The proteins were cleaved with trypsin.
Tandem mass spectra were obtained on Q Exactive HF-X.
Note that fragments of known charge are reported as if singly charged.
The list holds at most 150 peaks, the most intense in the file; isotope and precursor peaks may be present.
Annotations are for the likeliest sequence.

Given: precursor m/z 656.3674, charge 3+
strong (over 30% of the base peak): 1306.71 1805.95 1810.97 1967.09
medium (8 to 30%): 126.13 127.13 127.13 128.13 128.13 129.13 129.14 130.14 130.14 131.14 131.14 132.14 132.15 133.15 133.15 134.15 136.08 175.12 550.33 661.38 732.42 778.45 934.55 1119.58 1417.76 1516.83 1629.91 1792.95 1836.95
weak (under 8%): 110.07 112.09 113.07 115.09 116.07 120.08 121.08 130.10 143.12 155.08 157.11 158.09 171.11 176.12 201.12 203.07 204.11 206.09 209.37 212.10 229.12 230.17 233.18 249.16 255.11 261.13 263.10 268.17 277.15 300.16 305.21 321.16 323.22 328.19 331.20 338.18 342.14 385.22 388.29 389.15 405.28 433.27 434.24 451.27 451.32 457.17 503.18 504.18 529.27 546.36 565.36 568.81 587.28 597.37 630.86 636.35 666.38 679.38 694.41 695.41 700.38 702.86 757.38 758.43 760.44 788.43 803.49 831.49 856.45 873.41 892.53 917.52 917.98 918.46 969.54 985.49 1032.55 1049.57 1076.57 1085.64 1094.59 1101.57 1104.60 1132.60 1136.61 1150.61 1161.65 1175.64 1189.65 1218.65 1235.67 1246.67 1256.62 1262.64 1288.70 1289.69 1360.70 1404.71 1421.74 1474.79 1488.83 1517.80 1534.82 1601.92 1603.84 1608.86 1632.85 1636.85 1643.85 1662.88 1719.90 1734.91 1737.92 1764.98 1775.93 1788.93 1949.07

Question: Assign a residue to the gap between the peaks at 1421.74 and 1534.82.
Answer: The two peaks differ by 113.08; this matches leucine or isoleucine (L/I), residue mass 113.08.

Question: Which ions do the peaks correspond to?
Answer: 112.09 [imm R-NH3], 126.13 [reporter ion], 127.13 [reporter ion], 127.13 [reporter ion], 128.13 [reporter ion], 128.13 [reporter ion], 129.13 [reporter ion], 129.14 [reporter ion], 130.14 [reporter ion], 130.14 [reporter ion], 131.14 [reporter ion], 131.14 [reporter ion], 132.14 [reporter ion], 132.15 [reporter ion], 133.15 [reporter ion], 133.15 [reporter ion], 134.15 [reporter ion], 136.08 [imm Y], 143.12 [internal-AV-CO], 157.11 [y1-H2O], 158.09 [y1-NH3], 171.11 [internal-AV], 175.12 [y1], 176.12 [y1 isotope], 201.12 [internal-LD-CO], 203.07 [internal-SD], 229.12 [internal-LD], 300.16 [internal-LDA], 305.21 [intact tag], 321.16 [y2-NH3], 328.19 [internal-VEV], 338.18 [y2], 385.22 [internal-RVE], 405.28 [a1], 433.27 [b1], 434.24 [y3-NH3], 451.27 [y3], 546.36 [b2], 550.33 [y4], 568.81 [y9²⁺], 636.35 [b9-NH3²⁺], 661.38 [b3], 679.38 [y5], 700.38 [b10-H2O²⁺], 702.86 [y12-NH3²⁺], 732.42 [b4], 760.44 [y6-H2O], 778.45 [y6], 803.49 [a5], 831.49 [b5], 917.52 [y7-NH3], 934.55 [y7], 1032.55 [y8-NH3], 1049.57 [y8], 1119.58 [y9-NH3], 1136.61 [y9], 1161.65 [a8], 1189.65 [b8], 1218.65 [y10-NH3], 1235.67 [y10], 1289.69 [y11-NH3], 1306.71 [y11], 1404.71 [y12-NH3], 1417.76 [b10], 1421.74 [y12], 1488.83 [a11], 1516.83 [b11], 1517.80 [y13-NH3], 1534.82 [y13], 1601.92 [a12], 1629.91 [b12], 1967.09 [prec]

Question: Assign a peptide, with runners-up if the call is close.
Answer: [TMTpro]-QLDAVSDRVEVLYR (confidence 99%)

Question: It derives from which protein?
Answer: Ubiquinone biosynthesis monooxygenase COQ6, mitochondrial (COQ6, A0A9F2R3M0), residues 166 to 179.

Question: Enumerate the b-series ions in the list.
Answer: b1, b2, b3, b4, b5, b8, b10, b11 and b12.

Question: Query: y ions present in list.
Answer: y1, y2, y3, y4, y5, y6, y7, y8, y9, y10, y11, y12 and y13.

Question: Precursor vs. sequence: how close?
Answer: The deviation from the calculated m/z of 656.3676 is -0.2 ppm.